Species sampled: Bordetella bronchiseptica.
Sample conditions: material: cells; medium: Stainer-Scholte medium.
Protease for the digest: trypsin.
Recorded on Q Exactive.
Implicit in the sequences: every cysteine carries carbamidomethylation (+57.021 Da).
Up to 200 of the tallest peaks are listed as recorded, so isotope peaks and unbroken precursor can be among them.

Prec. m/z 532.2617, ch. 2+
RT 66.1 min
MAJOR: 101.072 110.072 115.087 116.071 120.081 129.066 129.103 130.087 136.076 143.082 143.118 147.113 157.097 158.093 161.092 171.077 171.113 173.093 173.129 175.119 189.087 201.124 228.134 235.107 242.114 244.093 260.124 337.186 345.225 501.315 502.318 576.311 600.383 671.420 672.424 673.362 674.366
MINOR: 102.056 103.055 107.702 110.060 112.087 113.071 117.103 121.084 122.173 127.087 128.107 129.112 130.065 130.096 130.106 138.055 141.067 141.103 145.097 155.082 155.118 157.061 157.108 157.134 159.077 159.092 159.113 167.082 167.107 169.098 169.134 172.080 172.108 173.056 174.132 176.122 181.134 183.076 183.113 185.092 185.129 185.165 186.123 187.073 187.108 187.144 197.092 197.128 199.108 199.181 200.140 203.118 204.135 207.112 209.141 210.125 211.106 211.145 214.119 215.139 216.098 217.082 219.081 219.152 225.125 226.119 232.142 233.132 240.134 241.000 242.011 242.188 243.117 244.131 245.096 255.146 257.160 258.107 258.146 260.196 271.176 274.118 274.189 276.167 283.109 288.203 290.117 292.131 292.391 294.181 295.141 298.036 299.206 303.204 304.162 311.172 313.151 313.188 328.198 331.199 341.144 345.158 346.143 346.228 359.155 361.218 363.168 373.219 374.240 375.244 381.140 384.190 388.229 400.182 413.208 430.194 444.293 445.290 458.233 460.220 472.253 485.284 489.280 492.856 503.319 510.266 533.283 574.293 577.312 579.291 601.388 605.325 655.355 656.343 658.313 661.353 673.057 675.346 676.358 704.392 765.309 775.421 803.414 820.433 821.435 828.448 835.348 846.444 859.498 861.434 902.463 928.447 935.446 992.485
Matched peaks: y1 +R 175.119, y2 +V 274.189, y3 +S 361.218, y4 +Q 489.280, y5 +S 576.311, y6 +P 673.362, y6++ 337.186, y7 +F 820.433, y9 +GD 992.485, b2 +AG 129.066, b3 +D 244.093, y1-H2O 157.108, y1-NH3 158.093, y2-NH3 257.160, y4-NH3 472.253, y6-H2O 655.355, y6-NH3 656.343, y7-NH3 803.414, a2 101.072, a3 216.098, PSQ-H2O internal 295.141, PSQ internal 313.151, PSQS internal 400.182, FPSQ internal 460.220, immonium R-NH3 112.087, immonium F 120.081, immonium R 129.112, immonium F iso1 121.084, y1 iso1 176.122, b3 iso1 245.096, y5 iso1 577.312, y6 iso1 674.366, y7 iso1 821.435
Likeliest peptide: AGDFPSQSVR
Confidence in the match: confident, 99%
Lower-ranked matches: nothing close
Theoretical neutral mass: 1062.5094 Da
Precursor mass error: -0.5 ppm
Explained intensity: 32%
Bond coverage: 9 of 9
Source protein: Tripartite tricarboxylate transporter family receptor (L490_0974, A0ABR4RC92)
Location: 25-34
Organism: Bordetella bronchiseptica
Residues whose order the peaks leave open: none